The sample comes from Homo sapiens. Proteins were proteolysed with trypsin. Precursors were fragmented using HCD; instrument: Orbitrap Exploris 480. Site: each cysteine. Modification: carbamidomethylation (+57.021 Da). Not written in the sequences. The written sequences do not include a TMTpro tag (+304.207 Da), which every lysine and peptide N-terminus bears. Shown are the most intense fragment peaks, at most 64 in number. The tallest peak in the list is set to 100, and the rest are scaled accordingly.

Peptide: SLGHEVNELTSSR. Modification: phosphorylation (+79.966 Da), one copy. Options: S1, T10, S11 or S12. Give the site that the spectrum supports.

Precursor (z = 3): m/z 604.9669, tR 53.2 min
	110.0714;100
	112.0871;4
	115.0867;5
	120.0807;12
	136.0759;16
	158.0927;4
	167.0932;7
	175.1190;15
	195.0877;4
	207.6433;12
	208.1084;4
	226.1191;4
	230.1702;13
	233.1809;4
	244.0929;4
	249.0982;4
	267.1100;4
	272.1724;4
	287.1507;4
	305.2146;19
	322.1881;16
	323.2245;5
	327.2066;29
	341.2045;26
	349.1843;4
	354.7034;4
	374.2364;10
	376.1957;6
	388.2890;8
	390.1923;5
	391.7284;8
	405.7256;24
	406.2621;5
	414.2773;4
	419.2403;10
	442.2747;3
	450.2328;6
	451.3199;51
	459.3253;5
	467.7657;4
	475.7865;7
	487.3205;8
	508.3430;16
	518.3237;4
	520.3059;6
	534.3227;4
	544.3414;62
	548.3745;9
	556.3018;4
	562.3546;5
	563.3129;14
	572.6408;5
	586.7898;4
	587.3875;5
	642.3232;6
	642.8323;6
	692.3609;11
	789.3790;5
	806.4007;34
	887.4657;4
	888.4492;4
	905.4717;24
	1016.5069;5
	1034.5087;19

site: S1 | peptide: S[Phospho]LGHEVNELTSSR. Looking at y7 at 806.4007, y8 at 905.4717 and y9 at 1034.5087, the match is with S1, not with T10. Modification at S1 explains y7 at 806.4007, y8 at 905.4717 and y9 at 1034.5087; modification at S11 does not. A modification at S1 accounts for y7 at 806.4007, y8 at 905.4717 and y9 at 1034.5087, whereas one at S12 does not.

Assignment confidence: confident, 99%
Peak labels:
H immonium 110.0714
b3-H3PO4 544.3414
y7 806.4007
b4-H3PO4(2+) 341.2045
b5-H3PO4(2+) 405.7256
y8 905.4717
tag ion 305.2146
y9 1034.5087
y1 175.1190
y5 563.3129
y6 692.3609
b2-H3PO4 487.3205
int. GH-CO 167.0932
y4 450.2328
b3 642.3232
y9-H2O 1016.5069
b4(2+) 390.1923
y7-NH3 789.3790
R-NH3 immonium 112.0871
y8-H2O 887.4657
int. HE 267.1100
y1-NH3 158.0927
int. NE 244.0929
y8-NH3 888.4492
int. GH 195.0877
int. HE-H2O 249.0982
y3 349.1843